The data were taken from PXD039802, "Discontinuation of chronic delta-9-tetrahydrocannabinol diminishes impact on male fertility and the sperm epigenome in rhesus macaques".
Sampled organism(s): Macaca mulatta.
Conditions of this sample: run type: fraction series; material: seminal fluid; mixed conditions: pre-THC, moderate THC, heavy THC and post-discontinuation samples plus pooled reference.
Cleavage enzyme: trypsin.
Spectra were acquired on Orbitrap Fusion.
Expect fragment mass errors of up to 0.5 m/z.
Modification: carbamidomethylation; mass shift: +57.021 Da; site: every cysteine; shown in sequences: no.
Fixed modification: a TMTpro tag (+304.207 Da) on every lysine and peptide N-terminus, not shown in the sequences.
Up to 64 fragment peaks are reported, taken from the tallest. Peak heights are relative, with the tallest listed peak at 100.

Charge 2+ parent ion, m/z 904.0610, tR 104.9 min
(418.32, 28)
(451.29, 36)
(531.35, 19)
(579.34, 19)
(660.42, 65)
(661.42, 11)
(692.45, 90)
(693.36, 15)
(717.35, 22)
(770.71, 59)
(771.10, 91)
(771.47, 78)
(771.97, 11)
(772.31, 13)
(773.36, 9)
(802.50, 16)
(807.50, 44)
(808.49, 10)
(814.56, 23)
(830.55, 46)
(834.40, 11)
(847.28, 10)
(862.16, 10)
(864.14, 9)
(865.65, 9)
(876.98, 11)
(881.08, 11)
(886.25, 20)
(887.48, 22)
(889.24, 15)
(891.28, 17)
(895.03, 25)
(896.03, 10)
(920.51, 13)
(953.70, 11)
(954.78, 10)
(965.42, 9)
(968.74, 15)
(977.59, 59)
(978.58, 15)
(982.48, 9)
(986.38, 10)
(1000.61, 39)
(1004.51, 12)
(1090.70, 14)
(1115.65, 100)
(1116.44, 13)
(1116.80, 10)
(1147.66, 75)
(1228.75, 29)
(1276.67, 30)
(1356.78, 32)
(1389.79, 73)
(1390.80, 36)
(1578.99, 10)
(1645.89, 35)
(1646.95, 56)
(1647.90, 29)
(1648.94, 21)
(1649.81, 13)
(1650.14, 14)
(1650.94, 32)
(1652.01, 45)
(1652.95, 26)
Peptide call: ILEGLGLDLQK [confident, 99%]
Calculated mass: 1806.1112 Da
Mass error: -2.1 ppm
Matched intensity: 55%
Cleavages seen: 10 of 10
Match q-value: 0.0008
Fragment assignments:
418.32: b1
451.29: y1
531.35: b2
579.34: y2
660.42: b3
661.42: b3 isotope
692.45: y3
693.36: y3 isotope
717.35: b4
802.50: a5
807.50: y4
808.49: y4 isotope
830.55: b5
887.48: b6
895.03: precursor-H2O++
920.51: y5
977.59: y6
978.58: y6 isotope
1000.61: b7
1090.70: y7
1115.65: b8
1147.66: y8
1228.75: b9
1276.67: y9
1356.78: b10
1389.79: y10
1390.80: y10 isotope